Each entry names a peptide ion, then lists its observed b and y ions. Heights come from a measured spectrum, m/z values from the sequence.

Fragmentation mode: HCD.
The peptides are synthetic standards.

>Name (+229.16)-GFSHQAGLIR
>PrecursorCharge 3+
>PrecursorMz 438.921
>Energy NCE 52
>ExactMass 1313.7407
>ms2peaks
* 175.119 : 542 (y1)
* 287.192 : 999 (b1)
* 288.203 : 228 (y2)
* 434.260 : 485 (b2)
* 458.309 : 57 (y4)
* 521.292 : 228 (b3)
* 529.346 : 57 (y5)

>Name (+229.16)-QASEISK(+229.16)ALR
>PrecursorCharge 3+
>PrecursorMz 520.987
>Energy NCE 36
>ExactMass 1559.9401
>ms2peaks
* 175.119 : 999 (y1)
* 358.229 : 360 (b1)
* 359.240 : 70 (y3)
* 402.269 : 40 (y5++)
* 429.266 : 200 (b2)
* 458.811 : 629 (y6++)
* 516.298 : 210 (b3)
* 523.332 : 60 (y7++)
* 566.848 : 190 (y8++)
* 601.861 : 749 (b7++)
* 602.367 : 829 (y9++)
* 637.379 : 989 (b8++)
* 645.341 : 959 (b4)
* 693.922 : 919 (b9++)
* 758.425 : 130 (b5)
* 803.530 : 150 (y5)
* 845.457 : 110 (b6)
* 916.614 : 50 (y6)
* 1045.657 : 90 (y7)
* 1132.689 : 140 (y8)
* 1202.714 : 50 (b7)
* 1203.726 : 270 (y9)

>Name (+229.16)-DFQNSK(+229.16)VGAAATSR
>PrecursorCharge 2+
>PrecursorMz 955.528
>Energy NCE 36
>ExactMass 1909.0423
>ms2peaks
* 175.119 : 300 (y1)
* 262.151 : 50 (y2)
* 345.197 : 410 (b1)
* 434.236 : 70 (y4)
* 492.266 : 150 (b2)
* 505.273 : 130 (y5)
* 576.310 : 70 (y6)
* 588.849 : 90 (y10++)
* 620.324 : 130 (b3)
* 633.331 : 280 (y7)
* 639.366 : 100 (b7++)
* 667.877 : 100 (b8++)
* 703.396 : 140 (b9++)
* 732.400 : 190 (y8)
* 734.367 : 70 (b4)
* 738.914 : 170 (b10++)
* 774.433 : 220 (b11++)
* 783.433 : 999 (y13++)
* 821.399 : 60 (b5)
* 824.957 : 150 (b12++)
* 868.473 : 130 (b13++)
* 1089.658 : 60 (y9)
* 1176.690 : 130 (y10)
* 1178.657 : 160 (b6)
* 1277.725 : 140 (b7)
* 1290.733 : 160 (y11)
* 1418.791 : 80 (y12)
* 1565.860 : 180 (y13)
* 1735.938 : 190 (b13)

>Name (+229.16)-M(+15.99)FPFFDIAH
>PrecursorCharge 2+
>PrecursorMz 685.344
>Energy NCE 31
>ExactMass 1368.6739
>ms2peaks
* 156.077 : 999 (y1)
* 227.114 : 440 (y2)
* 228.116 : 20 (y4++)
* 340.198 : 90 (y3)
* 377.206 : 50 (b1)
* 455.225 : 50 (y4)
* 524.274 : 180 (b2)
* 602.293 : 20 (y5)
* 768.395 : 190 (b4)
* 846.414 : 50 (y7)
* 915.464 : 60 (b5)
* 993.483 : 20 (y8)
* 1030.491 : 749 (b6)
* 1143.575 : 260 (b7)
* 1214.612 : 360 (b8)

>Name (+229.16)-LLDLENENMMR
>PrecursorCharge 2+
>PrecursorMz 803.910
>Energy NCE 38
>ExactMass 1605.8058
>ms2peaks
* 175.119 : 559 (y1)
* 306.159 : 100 (y2)
* 343.254 : 739 (b1)
* 437.200 : 90 (y3)
* 456.338 : 260 (b2)
* 551.243 : 340 (y4)
* 571.365 : 999 (b3)
* 680.285 : 60 (y5)
* 684.449 : 270 (b4)
* 794.328 : 250 (y6)
* 813.492 : 330 (b5)
* 923.371 : 80 (y7)
* 927.535 : 150 (b6)
* 1036.455 : 539 (y8)
* 1056.578 : 140 (b7)
* 1151.482 : 170 (y9)
* 1170.620 : 130 (b8)
* 1264.566 : 190 (y10)
* 1301.661 : 40 (b9)

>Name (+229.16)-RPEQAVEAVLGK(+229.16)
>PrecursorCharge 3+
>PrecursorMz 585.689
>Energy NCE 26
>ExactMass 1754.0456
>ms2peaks
* 273.694 : 50 (y3++)
* 306.687 : 40 (b3++)
* 323.228 : 20 (y4++)
* 370.716 : 20 (b4++)
* 376.276 : 60 (y1)
* 386.271 : 10 (b1)
* 406.235 : 30 (b5++)
* 433.297 : 639 (y2)
* 455.769 : 130 (b6++)
* 520.290 : 310 (b7++)
* 546.381 : 519 (y3)
* 555.809 : 480 (b8++)
* 605.343 : 999 (b9++)
* 645.450 : 130 (y4)
* 661.885 : 699 (b10++)
* 690.396 : 80 (b11++)
* 716.487 : 100 (y5)
* 811.462 : 10 (b5)
* 845.529 : 70 (y6)
* 910.531 : 30 (b6)
* 1039.573 : 30 (b7)
* 1110.610 : 40 (b8)
* 1143.693 : 10 (y9)
* 1209.679 : 40 (b9)

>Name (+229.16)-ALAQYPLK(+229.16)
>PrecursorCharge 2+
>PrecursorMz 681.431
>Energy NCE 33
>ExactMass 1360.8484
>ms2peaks
* 301.207 : 619 (b1)
* 376.276 : 509 (y1)
* 414.291 : 549 (b2)
* 485.328 : 420 (b3)
* 489.360 : 60 (y2)
* 586.413 : 999 (y3)
* 613.387 : 539 (b4)
* 749.476 : 260 (y4)
* 776.450 : 330 (b5)
* 877.534 : 90 (y5)
* 948.572 : 130 (y6)
* 986.587 : 40 (b7)
* 1061.656 : 80 (y7)

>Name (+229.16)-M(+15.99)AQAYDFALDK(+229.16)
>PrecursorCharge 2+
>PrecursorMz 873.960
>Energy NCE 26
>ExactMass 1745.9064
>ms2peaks
* 376.276 : 999 (y1)
* 377.206 : 180 (b1)
* 448.243 : 90 (b2)
* 491.303 : 190 (y2)
* 576.301 : 120 (b3)
* 604.387 : 130 (y3)
* 647.338 : 100 (b4)
* 675.424 : 120 (y4)
* 810.402 : 70 (b5)
* 822.492 : 519 (y5)
* 925.429 : 260 (b6)
* 937.519 : 150 (y6)
* 1072.497 : 50 (b7)
* 1100.583 : 150 (y7)
* 1143.534 : 60 (b8)
* 1171.620 : 140 (y8)
* 1256.618 : 40 (b9)
* 1299.678 : 80 (y9)
* 1370.715 : 140 (y10)
* 1371.645 : 270 (b10)

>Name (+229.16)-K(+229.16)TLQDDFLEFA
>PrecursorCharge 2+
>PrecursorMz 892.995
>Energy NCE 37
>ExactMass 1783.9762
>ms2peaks
* 237.123 : 100 (y2)
* 522.826 : 190 (b5++)
* 580.340 : 999 (b6++)
* 587.428 : 40 (b1)
* 653.874 : 230 (b7++)
* 688.476 : 20 (b2)
* 710.416 : 70 (b8++)
* 774.937 : 40 (b9++)
* 801.560 : 10 (b3)
* 929.618 : 10 (b4)
* 1044.645 : 20 (b5)
* 1159.672 : 50 (b6)
* 1306.741 : 10 (b7)

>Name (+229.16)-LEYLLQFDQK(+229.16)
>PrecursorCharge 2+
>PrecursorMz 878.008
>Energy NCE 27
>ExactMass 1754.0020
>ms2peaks
* 343.254 : 220 (b1)
* 376.276 : 150 (y1)
* 472.297 : 370 (b2)
* 504.334 : 999 (y2)
* 619.361 : 150 (y3)
* 635.360 : 210 (b3)
* 748.444 : 340 (b4)
* 766.430 : 270 (y4)
* 861.528 : 350 (b5)
* 894.488 : 310 (y5)
* 989.587 : 210 (b6)
* 1007.572 : 290 (y6)
* 1120.656 : 140 (y7)
* 1136.655 : 100 (b7)
* 1251.682 : 649 (b8)
* 1283.720 : 180 (y8)
* 1379.741 : 60 (b9)
* 1412.762 : 170 (y9)

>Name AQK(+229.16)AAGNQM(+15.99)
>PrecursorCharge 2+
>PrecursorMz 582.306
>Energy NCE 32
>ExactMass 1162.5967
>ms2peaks
* 166.053 : 500 (y1)
* 200.103 : 110 (b2)
* 294.112 : 370 (y2)
* 435.753 : 200 (b7++)
* 482.758 : 130 (y7++)
* 499.783 : 420 (b8++)
* 557.361 : 719 (b3)
* 628.398 : 509 (b4)
* 699.435 : 889 (b5)
* 756.457 : 539 (b6)
* 870.500 : 999 (b7)
* 964.508 : 180 (y7)
* 998.558 : 450 (b8)